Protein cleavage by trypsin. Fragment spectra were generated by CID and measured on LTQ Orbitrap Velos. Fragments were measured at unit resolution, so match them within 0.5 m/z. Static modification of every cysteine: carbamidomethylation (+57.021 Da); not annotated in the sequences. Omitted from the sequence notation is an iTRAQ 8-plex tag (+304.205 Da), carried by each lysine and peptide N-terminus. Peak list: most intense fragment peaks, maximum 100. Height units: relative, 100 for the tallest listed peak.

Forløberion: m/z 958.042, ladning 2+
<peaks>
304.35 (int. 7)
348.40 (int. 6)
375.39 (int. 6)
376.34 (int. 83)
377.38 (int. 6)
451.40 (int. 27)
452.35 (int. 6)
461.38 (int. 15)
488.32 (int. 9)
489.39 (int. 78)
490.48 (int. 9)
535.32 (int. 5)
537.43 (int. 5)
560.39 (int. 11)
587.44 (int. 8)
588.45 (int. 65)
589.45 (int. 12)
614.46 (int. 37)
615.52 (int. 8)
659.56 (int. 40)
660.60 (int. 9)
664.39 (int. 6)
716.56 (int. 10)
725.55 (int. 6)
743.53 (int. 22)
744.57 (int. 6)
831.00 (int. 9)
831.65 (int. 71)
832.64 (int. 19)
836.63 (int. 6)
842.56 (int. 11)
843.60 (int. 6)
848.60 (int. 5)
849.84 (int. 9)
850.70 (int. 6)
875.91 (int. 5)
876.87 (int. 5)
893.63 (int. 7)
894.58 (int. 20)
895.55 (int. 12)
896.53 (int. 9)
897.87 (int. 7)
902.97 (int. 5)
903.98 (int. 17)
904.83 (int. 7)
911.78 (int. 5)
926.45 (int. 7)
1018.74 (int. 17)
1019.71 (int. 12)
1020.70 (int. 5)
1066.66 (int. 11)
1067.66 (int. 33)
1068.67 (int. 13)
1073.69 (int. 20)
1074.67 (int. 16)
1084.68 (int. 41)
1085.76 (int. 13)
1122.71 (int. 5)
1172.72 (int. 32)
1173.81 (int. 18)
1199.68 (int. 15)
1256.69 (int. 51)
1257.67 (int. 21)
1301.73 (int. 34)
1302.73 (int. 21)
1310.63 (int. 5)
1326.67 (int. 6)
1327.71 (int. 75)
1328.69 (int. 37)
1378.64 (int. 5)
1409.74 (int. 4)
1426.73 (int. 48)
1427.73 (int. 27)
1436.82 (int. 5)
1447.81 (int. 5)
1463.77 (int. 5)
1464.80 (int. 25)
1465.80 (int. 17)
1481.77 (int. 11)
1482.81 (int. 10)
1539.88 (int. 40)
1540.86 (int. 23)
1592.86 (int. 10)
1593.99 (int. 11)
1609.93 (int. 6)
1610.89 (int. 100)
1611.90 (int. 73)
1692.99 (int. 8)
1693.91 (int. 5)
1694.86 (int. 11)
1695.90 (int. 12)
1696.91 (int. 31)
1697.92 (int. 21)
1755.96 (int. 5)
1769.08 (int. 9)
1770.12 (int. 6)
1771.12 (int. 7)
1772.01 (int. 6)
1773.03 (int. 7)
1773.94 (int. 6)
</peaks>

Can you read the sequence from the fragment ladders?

Precursor m/z 958.042, charge 2+, neutral mass 1914.069 Da.

From a start of water plus a proton (19.018), the y ions read from the C-terminal end:
y1 451.40: +432.38 = K(+304.21)
y2 614.46: +163.06 = Y
y3 743.53: +129.07 = E
y4 842.56: +99.03 = V
y6 1084.68: +242.12 = possibly E + L/I, or N + Q (order not shown)
y7 1199.68: +115.00 = D
y8 1256.69: +57.01 = G
y9 1327.71: +71.02 = A
y10 1426.73: +99.02 = V
y11 1539.88: +113.15 = L/I
Intact peptide (MH+) less the final y ion: 375.20 = A with the terminal +304.21

b ions read from the N-terminal end; the starting point is a proton (1.007):
b1 376.34: +375.33 = A with the terminal +304.21
b2 489.39: +113.05 = L/I
b3 588.45: +99.06 = V
b4 659.56: +71.11 = A
b5 716.56: +57.00 = G
b6 831.65: +115.09 = D
b8 1073.69: +242.04 = possibly E + L/I, or N + Q (order not shown)
b9 1172.72: +99.03 = V
b10 1301.73: +129.01 = E
b11 1464.80: +163.07 = Y
MH+ less water exceeds the last b ion by 432.27, corresponding to K(+304.21)

These steps get as far as ALVAGD[242.04 Da]VEYK, leaving the gaps open. Any L could be I.

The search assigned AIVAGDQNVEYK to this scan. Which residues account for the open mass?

The gap of 242.04 is QN, calculated 242.102.
Peptide mass: 1914.067 Da (calculated).

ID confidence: 99%
Marked peaks:
- 451.40: y1
- 614.46: y2
- 743.53: y3
- 842.56: y4
- 1084.68: y6
- 1199.68: y7
- 1256.69: y8
- 1327.71: y9
- 664.39: y9++
- 1426.73: y10
- 1539.88: y11
- 376.34: b1
- 489.39: b2
- 588.45: b3
- 659.56: b4
- 716.56: b5
- 831.65: b6
- 1073.69: b8
- 1172.72: b9
- 1301.73: b10
- 1464.80: b11
- 725.55: y3-H2O
- 1066.66: y6-H2O
- 1067.66: y6-NH3
- 1310.63: y9-NH3
- 1409.74: y10-NH3
- 1447.81: b11-NH3
- 348.40: a1
- 461.38: a2
- 560.39: a3
- 1436.82: a11
- 377.38: b1 isotope
- 452.35: y1 isotope
- 490.48: b2 isotope
- 589.45: b3 isotope
- 615.52: y2 isotope
- 660.60: b4 isotope
- 744.57: y3 isotope
- 832.64: b6 isotope
- 843.60: y4 isotope
- 1068.67: y6-NH3 isotope
- 1074.67: b8 isotope
- 1085.76: y6 isotope
- 1173.81: b9 isotope
- 1257.67: y8 isotope
- 1302.73: b10 isotope
- 1328.69: y9 isotope
- 1427.73: y10 isotope
- 1465.80: b11 isotope
- 1540.86: y11 isotope